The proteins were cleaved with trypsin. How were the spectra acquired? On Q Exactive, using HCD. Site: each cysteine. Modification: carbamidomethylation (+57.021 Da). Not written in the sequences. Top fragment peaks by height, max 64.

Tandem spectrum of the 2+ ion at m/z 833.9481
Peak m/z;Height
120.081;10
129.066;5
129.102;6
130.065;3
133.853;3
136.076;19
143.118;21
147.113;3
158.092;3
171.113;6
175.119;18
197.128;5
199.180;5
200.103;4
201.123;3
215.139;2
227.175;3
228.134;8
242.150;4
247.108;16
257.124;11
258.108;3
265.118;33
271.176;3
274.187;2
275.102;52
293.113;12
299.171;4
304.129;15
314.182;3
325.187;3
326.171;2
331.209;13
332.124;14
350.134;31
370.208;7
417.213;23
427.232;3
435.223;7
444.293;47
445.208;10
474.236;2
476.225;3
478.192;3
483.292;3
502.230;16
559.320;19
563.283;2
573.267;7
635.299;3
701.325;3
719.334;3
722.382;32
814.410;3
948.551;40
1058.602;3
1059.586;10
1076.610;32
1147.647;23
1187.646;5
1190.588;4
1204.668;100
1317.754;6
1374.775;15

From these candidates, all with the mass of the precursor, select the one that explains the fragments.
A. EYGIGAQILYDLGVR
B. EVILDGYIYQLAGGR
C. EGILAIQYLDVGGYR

Choose A, EYGIGAQILYDLGVR.

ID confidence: very strong
Peak assignments:
internal-GA	129.066
imm(Y)	136.076
internal-GI-28	143.118
y1-17	158.092
internal-GI	171.113
y1	175.119
internal-IL-28	199.180
internal-AQ	200.103
internal-IL	227.175
internal-GIG	228.134
internal-QI	242.150
internal-GAQ	257.124
a2	265.118
y2	274.187
b2-18	275.102
b2	293.113
internal-GIGA	299.171
y3-17	314.182
y3	331.209
b3-18	332.124
b3	350.134
internal-IGAQ	370.208
y4	444.293
b4-18	445.208
b5-18	502.230
y5	559.320
b6-18	573.267
b7-18	701.325
b7	719.334
y6	722.382
b8-18	814.410
y8	948.551
y9-18	1058.602
y9-17	1059.586
y9	1076.610
y10	1147.647
y11-17	1187.646
y11	1204.668
y12	1317.754
y13	1374.775